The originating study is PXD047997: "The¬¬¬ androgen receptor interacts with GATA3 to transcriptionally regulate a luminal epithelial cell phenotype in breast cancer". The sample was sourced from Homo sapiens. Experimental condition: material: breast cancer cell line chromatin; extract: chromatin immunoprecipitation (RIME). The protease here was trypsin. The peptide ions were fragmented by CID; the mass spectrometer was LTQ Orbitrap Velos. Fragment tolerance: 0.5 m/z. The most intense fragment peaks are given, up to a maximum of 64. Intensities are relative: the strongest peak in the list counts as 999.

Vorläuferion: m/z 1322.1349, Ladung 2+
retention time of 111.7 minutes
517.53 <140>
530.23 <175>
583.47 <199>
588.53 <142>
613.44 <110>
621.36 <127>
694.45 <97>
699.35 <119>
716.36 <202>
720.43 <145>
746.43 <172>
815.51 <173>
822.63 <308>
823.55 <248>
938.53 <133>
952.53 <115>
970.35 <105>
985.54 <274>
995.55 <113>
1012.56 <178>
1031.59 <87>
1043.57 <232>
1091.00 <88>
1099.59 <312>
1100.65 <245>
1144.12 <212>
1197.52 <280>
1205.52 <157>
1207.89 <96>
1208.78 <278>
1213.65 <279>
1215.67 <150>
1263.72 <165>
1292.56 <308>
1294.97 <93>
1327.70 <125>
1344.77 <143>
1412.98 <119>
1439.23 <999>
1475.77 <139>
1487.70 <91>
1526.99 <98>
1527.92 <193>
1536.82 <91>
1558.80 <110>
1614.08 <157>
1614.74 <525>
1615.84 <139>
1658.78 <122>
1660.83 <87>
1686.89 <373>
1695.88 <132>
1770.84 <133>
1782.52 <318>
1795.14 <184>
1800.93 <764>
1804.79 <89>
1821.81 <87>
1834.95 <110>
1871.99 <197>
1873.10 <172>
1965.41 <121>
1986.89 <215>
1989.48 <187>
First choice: unassigned